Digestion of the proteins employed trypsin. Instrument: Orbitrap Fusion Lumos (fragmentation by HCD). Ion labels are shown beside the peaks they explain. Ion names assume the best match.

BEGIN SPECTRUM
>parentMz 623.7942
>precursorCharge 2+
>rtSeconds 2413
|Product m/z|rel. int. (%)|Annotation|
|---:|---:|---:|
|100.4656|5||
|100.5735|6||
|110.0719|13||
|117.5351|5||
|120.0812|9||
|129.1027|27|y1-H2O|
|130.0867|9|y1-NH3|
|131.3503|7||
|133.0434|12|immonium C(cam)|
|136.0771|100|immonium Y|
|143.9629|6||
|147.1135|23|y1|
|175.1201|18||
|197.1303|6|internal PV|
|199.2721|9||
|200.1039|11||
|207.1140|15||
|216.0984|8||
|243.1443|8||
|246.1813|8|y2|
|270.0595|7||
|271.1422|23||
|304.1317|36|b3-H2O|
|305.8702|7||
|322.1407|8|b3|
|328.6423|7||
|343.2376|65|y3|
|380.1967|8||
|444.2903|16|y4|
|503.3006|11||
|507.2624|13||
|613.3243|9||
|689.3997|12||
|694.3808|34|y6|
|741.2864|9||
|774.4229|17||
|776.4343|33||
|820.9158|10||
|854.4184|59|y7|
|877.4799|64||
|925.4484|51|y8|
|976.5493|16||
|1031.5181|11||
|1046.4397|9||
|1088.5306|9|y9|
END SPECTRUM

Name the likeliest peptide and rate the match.
GTYAC(cam)SYTPVK
Confidence in the match: confident, 99%

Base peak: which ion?
What appears at m/z 136.0771 is immonium Y, namely the immonium ion of tyrosine.

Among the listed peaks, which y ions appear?
y1, y2, y3, y4, y6, y7, y8 and y9.

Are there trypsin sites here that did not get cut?
No, none.